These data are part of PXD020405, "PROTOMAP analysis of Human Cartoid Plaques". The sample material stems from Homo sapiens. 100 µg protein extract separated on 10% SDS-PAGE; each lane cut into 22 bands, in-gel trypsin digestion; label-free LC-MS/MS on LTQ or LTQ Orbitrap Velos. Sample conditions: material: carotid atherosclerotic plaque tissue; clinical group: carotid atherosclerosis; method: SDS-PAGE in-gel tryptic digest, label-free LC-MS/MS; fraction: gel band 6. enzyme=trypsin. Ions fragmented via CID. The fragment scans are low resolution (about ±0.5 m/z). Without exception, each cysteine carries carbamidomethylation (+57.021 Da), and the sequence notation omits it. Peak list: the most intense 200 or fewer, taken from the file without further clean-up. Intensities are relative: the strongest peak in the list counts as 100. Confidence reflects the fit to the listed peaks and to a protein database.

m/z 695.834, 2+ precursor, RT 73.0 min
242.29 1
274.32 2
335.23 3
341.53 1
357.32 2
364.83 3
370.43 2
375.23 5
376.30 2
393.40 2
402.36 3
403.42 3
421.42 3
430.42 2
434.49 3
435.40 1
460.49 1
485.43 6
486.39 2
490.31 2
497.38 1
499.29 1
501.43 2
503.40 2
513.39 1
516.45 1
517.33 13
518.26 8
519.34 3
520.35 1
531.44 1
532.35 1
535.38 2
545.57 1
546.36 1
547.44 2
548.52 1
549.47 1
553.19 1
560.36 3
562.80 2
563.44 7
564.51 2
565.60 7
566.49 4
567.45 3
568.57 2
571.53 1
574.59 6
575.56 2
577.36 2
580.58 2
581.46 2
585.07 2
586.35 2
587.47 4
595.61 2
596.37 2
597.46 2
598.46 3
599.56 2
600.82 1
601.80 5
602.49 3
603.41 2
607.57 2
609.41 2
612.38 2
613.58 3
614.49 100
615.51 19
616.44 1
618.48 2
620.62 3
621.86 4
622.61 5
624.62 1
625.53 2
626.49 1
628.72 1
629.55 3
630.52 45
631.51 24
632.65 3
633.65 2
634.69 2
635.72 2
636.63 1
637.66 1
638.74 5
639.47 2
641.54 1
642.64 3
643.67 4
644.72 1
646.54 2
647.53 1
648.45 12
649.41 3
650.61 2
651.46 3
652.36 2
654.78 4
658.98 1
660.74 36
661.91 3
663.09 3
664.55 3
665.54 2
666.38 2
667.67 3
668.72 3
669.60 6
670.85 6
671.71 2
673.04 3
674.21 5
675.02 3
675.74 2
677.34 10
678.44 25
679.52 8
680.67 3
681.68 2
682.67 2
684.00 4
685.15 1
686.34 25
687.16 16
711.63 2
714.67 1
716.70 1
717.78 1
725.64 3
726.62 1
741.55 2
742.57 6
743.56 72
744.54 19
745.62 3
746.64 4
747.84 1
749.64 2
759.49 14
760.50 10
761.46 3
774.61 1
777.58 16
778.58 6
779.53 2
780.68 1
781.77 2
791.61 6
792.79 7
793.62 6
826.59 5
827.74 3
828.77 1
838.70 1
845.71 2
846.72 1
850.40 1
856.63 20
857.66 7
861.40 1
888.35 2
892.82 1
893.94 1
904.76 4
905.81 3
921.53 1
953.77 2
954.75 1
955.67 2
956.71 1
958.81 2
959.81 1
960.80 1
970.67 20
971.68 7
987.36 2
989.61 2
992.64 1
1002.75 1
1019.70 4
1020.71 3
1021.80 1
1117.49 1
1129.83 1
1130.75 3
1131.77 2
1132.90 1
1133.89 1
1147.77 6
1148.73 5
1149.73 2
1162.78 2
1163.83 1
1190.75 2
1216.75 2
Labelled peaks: none made
Leading candidate: unidentified
Observed mass: 1389.653 Da